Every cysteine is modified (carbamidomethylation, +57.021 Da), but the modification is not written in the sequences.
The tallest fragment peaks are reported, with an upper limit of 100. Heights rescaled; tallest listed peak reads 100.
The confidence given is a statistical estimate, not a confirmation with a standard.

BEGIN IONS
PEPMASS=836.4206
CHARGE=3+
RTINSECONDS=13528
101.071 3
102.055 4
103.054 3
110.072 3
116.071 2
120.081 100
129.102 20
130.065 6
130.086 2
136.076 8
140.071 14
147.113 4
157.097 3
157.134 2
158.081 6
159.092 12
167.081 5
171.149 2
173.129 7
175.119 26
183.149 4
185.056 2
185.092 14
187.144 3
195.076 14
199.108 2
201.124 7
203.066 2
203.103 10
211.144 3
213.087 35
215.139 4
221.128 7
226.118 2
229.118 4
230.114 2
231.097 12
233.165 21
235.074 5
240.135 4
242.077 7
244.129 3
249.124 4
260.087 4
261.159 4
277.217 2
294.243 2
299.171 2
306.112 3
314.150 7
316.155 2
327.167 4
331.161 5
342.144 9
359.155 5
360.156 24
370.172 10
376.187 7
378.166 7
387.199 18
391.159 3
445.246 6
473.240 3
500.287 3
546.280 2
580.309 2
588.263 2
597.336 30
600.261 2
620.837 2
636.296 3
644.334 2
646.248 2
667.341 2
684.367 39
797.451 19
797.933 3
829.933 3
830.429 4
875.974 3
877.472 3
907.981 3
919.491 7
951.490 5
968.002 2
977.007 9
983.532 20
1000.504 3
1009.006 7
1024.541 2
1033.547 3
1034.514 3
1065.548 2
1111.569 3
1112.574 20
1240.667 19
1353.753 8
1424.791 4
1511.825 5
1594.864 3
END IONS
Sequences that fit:
1) ETFIDSGVM[Oxidation]SAIKEWLSPLPDR (0.99)
Modified residues: oxidation on M9
Chemical formula: C112H175N27O36S
Theoretical neutral mass: 2506.2414 Da
Precursor error: -0.6 ppm
Intensity explained: 80%
Bond coverage: 18 of 21
Source protein: Protein IWS1 homolog (IWS1, Q96ST2)
Organism: Homo sapiens
Measured neutral mass: 2506.240 Da
Residues whose order the peaks leave open: E1-T2, G7-V8, P20-D21
Assigned peaks:
mz,ion
102.06,a1
120.08,Imm-F
129.10,GV-CO internal
157.10,GV internal
159.09,Imm-W
167.08,SP-H2O internal
173.13,LS-CO internal
175.12,y1
183.15,PL-CO internal
185.06,DS-H2O internal
185.09,SP internal
201.12,LS internal
203.07,DS internal
203.10,a2
211.14,PL internal
213.09,b2-H2O
221.13,TF-CO internal
226.12,SGV-H2O internal
229.12,ID internal
231.10,b2
233.17,FI-CO internal
235.07,M[Oxidation]S internal
242.08,DSG-H2O internal
244.13,SGV internal
249.12,TF internal
260.09,DSG internal
261.16,FI internal
299.17,y5(2+)
306.11,M[Oxidation]SA internal
359.16,DSGV internal
360.16,b3-H2O
370.17,y3-NH3
376.19,FID internal
378.17,b3
387.20,y3
473.24,b4-H2O
500.29,y4
580.31,y5-NH3
588.26,b5-H2O
597.34,y5
620.84,y10(2+)
667.34,y6-NH3
684.37,y6
797.45,y7
797.93,y14-CH4SO(2+)
829.93,y14(2+)
830.43,y14(2+) 13C
875.97,y16-CH4SO(2+)
907.98,y16(2+)
919.49,y17-CH4SO(2+)
951.49,y17(2+)
977.01,y18-CH4SO(2+)
983.53,y8
1009.01,y18(2+)
1033.55,y19-CH4SO(2+)
1065.55,y19(2+)
1112.57,y9
1240.67,y10
1353.75,y11
1424.79,y12
1511.83,y13
1594.86,y14-CH4SO

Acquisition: Sample organism: Homo sapiens. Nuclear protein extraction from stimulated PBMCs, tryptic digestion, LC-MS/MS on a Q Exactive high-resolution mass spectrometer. Sample details: material: peripheral blood mononuclear cells; treatment: inflammatory stimulation; extract: nuclear proteins; method: Q Exactive LC-MS/MS. The enzyme used for digestion was trypsin. Fragmentation | HCD.